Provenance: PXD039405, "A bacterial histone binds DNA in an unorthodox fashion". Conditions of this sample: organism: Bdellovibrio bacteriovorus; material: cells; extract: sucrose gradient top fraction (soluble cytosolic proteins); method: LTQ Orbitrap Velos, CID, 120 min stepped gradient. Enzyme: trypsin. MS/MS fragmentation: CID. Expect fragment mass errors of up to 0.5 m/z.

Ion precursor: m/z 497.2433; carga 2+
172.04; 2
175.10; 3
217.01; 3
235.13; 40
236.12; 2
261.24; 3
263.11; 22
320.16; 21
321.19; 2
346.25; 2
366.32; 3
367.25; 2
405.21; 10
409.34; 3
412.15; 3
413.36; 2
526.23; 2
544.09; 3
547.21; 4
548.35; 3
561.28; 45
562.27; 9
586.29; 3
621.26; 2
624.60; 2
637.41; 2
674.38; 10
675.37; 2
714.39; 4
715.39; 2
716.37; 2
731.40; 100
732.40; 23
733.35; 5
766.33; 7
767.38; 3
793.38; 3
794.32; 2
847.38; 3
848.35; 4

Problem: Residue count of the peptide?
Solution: Residues: 8.

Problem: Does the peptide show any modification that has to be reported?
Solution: No, nothing to report.

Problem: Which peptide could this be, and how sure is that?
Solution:
  DFGLNWNK [99%]

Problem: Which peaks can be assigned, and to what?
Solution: 261.24: y2, 561.28: y4, 674.38: y5, 731.40: y6, 366.32: y6++, 263.11: b2, 320.16: b3, 547.21: b5, 733.35: b6, 847.38: b7, 714.39: y6-NH3, 235.13: a2, 405.21: a4, 562.27: y4 isotope, 675.37: y5 isotope, 732.40: y6 isotope

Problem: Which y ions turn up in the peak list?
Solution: y2, y4, y5 and y6.

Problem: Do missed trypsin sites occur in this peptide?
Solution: No, none.

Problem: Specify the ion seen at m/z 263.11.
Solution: m/z: 263.11 | Ion: b2 | Description: the first 2 residues (DF), charge 1+